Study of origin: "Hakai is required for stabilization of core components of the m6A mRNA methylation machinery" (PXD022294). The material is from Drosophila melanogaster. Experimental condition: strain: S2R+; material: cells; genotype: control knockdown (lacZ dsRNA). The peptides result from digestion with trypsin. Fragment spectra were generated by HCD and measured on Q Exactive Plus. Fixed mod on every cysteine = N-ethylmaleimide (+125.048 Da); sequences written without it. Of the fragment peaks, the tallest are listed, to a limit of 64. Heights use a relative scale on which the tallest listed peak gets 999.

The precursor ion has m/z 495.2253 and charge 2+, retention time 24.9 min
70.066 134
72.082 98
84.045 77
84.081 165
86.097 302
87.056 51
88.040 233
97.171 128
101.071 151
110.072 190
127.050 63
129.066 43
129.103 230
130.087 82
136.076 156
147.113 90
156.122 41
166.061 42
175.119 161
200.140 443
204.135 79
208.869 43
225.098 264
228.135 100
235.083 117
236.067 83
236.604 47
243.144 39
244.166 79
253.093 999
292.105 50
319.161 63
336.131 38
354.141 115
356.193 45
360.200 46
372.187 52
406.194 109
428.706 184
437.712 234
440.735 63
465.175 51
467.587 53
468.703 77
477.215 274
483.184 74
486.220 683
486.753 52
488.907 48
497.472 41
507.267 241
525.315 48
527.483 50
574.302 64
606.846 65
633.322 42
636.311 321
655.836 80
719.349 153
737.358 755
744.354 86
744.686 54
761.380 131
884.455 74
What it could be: {"DHTEFGQR": "99%"}
PTMs: none
Matched intensity: 55%
Cleavages seen: 6 of 7
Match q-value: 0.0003
Protein: Hormone-sensitive lipase, isoform A (Hsl, Q7JR83)
Protein positions: 68-75
Organism: Drosophila melanogaster
Measured neutral mass: 988.436 Da
Order not fixed by the main ion series: G6-Q7
Ions assigned:
175.119	y1
360.200	y3
507.267	y4
636.311	y5
737.358	y6
437.712	y7++
253.093	b2
354.141	b3
483.184	b4
719.349	y6-H2O
428.706	y7-H2O++
235.083	b2-H2O
336.131	b3-H2O
465.175	b4-H2O
88.040	a1
225.098	a2
486.220	precursor-H2O++
84.045	imm. E-H2O
101.071	imm. Q
110.072	imm. H